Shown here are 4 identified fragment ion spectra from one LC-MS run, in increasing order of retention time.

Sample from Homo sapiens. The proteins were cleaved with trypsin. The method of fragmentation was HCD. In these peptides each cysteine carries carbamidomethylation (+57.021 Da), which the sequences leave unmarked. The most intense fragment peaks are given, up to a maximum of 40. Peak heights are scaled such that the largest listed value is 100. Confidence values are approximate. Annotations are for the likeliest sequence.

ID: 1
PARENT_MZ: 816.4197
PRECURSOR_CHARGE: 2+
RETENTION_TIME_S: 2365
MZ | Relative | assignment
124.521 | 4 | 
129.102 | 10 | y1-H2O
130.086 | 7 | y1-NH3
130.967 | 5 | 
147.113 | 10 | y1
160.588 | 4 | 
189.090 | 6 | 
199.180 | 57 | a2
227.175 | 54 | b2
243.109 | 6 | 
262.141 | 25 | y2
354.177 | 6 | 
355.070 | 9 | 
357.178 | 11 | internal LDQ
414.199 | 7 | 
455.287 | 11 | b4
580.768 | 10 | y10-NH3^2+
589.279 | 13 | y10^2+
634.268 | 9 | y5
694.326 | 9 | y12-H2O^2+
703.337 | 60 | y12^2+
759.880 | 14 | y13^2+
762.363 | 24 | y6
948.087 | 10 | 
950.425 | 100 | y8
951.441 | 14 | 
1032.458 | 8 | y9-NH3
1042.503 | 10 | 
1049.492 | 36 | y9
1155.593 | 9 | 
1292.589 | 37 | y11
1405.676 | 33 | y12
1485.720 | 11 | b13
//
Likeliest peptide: LLLDQVGMKENEDK [99%]
Modifications: none; Chemical formula: C69H118N18O25S; Species: Homo sapiens; Neutral mass: 1630.825 Da

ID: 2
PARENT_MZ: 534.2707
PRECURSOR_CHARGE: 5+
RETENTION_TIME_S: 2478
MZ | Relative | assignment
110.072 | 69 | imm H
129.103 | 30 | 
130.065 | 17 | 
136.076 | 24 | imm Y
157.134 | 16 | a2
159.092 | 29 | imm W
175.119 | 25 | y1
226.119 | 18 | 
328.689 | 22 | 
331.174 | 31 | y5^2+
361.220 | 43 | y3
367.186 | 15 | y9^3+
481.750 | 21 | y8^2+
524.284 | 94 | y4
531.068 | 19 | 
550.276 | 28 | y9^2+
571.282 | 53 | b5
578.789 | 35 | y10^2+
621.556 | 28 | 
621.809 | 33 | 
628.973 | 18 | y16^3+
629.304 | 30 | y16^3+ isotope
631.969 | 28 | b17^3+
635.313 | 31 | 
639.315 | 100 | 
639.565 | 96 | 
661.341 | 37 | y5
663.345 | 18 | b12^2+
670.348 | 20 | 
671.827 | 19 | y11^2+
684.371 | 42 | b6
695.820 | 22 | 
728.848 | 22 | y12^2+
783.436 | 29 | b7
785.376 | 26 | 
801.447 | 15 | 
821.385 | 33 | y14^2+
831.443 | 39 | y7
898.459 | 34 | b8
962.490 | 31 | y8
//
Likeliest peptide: LADRDLVDKGQNWGHMGLHYSVR [99%]
Modifications: none; Chemical formula: C116H179N37O34S; Species: Homo sapiens; Neutral mass: 2666.317 Da

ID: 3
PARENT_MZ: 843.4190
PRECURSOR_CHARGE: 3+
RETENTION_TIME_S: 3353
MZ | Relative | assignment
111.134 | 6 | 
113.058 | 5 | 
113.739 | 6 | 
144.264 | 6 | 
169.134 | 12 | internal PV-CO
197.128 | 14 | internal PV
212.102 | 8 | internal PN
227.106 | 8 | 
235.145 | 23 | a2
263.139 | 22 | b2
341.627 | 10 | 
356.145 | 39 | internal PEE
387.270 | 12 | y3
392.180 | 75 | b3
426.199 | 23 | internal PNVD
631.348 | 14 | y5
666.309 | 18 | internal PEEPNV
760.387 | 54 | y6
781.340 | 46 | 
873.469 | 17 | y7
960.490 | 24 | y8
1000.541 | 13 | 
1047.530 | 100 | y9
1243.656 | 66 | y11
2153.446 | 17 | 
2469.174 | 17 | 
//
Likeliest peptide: VYEIPEEPNVDPVSSLEEDVIR [90%]
Modifications: none; Chemical formula: C111H174N26O41; Species: Homo sapiens; Neutral mass: 2527.235 Da

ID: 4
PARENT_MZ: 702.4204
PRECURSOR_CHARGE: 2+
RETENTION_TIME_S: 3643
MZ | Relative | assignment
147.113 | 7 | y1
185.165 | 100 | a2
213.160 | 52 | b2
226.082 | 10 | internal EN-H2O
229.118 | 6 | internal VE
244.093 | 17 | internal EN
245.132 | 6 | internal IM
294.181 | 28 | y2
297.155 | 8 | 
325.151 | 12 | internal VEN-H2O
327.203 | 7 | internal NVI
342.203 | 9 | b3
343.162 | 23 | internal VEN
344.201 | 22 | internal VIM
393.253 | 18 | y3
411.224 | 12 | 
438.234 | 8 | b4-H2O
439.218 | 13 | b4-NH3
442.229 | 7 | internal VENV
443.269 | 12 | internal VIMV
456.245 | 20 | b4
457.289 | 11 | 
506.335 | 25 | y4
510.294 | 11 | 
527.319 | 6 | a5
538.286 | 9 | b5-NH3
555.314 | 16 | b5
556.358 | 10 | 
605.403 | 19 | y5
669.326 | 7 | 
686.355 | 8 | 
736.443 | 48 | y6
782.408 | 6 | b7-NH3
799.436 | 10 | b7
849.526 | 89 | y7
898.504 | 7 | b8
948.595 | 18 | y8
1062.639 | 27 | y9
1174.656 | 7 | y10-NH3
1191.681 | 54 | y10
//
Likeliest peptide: LVENVIMVLVFK [99%]
Modifications: none; Chemical formula: C67H114N14O16S; Species: Homo sapiens; Neutral mass: 1402.826 Da